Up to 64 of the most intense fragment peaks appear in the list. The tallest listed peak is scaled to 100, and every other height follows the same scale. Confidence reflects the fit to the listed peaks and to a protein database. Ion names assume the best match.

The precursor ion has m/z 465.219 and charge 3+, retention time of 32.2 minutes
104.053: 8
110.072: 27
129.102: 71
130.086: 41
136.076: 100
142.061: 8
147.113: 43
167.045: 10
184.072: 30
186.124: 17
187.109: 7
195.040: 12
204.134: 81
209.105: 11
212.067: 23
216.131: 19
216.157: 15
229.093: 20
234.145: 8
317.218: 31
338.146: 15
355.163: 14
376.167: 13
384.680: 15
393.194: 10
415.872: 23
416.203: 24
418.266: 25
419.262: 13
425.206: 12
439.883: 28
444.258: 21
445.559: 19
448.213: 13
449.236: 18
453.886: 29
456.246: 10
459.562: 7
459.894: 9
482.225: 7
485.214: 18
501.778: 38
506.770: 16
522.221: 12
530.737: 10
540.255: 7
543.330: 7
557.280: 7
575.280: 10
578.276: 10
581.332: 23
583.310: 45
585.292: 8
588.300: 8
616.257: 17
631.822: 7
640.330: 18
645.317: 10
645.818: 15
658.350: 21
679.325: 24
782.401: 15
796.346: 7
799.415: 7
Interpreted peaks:
y(1)	147.113
y(2)	234.145
y(4)	449.236
y(5)	578.276
y(6)	679.325
b(2)	209.105
b(3)	338.146
b(4)	485.214
b(5)	616.257
y(1)-H2O	129.102
y(1)-NH3	130.086
immonium M	104.053
immonium H	110.072
Best candidate: AHEFMVTESQSK
Certainty: near certain, 99%
Formula: C59H92N16O21S | Intensity explained: 24% | Backbone bonds with an ion: 9 of 11 | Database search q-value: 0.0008 | Stretches of unproven order: A1-H2, S9-Q10

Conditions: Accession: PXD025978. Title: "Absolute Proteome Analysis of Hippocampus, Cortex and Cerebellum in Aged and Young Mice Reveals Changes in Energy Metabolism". The sample was sourced from Mus musculus. Experimental condition: strain: C57BL/10J; extract: SDS lysate, MED FASP LysC and trypsin digest. Proteolysis: trypsin. Mass spectrometer Q Exactive HF, fragmentation HCD.